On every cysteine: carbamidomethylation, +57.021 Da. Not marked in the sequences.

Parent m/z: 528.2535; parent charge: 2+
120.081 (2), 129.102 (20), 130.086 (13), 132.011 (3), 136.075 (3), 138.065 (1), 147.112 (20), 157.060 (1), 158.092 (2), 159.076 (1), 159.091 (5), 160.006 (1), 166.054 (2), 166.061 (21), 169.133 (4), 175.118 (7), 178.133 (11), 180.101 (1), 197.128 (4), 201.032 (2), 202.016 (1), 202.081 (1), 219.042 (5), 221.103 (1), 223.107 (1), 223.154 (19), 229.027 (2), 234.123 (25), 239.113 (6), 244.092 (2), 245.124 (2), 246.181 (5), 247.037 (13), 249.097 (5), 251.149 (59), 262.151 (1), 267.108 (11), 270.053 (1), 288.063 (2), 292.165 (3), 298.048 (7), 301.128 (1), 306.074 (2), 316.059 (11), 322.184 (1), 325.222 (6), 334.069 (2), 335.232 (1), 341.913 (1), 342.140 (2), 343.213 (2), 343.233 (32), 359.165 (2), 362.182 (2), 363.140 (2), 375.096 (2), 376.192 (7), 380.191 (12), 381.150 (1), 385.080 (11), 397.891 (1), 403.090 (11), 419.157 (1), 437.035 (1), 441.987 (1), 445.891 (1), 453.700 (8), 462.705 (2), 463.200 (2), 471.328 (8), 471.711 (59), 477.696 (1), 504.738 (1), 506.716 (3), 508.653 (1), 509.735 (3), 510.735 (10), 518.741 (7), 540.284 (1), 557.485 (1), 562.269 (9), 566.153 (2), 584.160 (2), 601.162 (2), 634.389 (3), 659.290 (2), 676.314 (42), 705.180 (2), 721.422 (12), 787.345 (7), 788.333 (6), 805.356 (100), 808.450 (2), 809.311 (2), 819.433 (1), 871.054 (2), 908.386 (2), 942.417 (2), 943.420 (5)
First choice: LHENWNSR (very strong, 99%)
Molecular formula: C45H66N16O14 | Matched intensity: 52% | Cleavages seen: 7 of 7 | Taxon: Saccharomyces cerevisiae | Residues the ladder does not order: none
Assignments:
158.092: y(1)-NH3
159.091: imm(W)
175.118: y(1)
202.081: int. NS
223.154: a(2)
239.113: int. HE-CO
244.092: int. EN
245.124: y(2)-NH3
249.097: int. HE-H2O
251.149: b(2)
262.151: y(2)
267.108: int. HE
301.128: int. NW
359.165: y(3)-NH3
362.182: b(3)-H2O
363.140: int. HEN-H2O
376.192: y(3)
380.191: b(3)
381.150: int. HEN
462.705: y(7)-H2O++
463.200: y(7)-NH3++
471.711: y(7)++
562.269: y(4)
659.290: y(5)-NH3
676.314: y(5)
787.345: y(6)-H2O
788.333: y(6)-NH3
805.356: y(6)
942.417: y(7)

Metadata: In terms of species, the sample is from Saccharomyces cerevisiae. Sample details: strain: BY4742 derivative; material: purified oligosaccharyltransferase complex; genotype: OST3 complex only (ost6 deletion, OST3 overexpression, OST4-1D4 tag); extract: tryptic peptides, EndoH deglycosylated. Cleavage enzyme: trypsin. Instrument used: Q Exactive. Fragmentation used: HCD.